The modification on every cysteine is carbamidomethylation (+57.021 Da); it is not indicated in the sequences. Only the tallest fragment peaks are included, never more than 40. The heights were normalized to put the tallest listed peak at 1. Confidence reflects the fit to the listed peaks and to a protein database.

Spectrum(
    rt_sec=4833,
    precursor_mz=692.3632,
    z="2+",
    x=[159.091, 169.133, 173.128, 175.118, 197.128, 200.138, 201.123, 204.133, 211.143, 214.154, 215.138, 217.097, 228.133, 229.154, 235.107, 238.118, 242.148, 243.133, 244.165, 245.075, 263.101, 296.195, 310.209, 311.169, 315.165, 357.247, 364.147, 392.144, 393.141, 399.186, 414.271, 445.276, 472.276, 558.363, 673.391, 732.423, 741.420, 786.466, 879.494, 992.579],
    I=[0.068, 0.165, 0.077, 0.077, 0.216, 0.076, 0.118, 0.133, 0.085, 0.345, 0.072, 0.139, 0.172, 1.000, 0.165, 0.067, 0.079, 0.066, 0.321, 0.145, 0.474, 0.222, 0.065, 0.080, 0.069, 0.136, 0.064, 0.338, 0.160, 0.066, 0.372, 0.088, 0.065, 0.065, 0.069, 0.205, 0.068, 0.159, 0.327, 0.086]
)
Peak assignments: a2 (235.11); y2 (244.17); b2 (263.10); y3 (357.25); a3 (364.15); b3 (392.14); y4 (472.28); y6 (732.42); y7 (879.49); y8 (992.58)
Candidate sequences:
1. FDEIFFLDLPK (99%)
Mods: none; Chemical formula: C69H98N12O18; Precursor error: -0.3 ppm; Bond coverage: 7 of 10; Neutral mass: 1382.712 Da; Residues whose order the peaks leave open: F1-D2, F6-L7, P10-K11

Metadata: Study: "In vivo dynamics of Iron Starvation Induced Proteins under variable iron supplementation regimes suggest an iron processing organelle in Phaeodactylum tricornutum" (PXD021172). Material from Phaeodactylum tricornutum was analysed. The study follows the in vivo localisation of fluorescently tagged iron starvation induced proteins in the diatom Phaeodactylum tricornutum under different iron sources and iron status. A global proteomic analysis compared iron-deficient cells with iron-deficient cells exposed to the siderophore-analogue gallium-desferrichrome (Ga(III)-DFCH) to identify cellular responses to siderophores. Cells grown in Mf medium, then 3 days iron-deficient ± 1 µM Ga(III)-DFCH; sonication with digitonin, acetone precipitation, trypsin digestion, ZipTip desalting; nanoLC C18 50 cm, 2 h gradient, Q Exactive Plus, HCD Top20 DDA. The sample: material: cells. Digest: trypsin. MS used: Q Exactive Plus.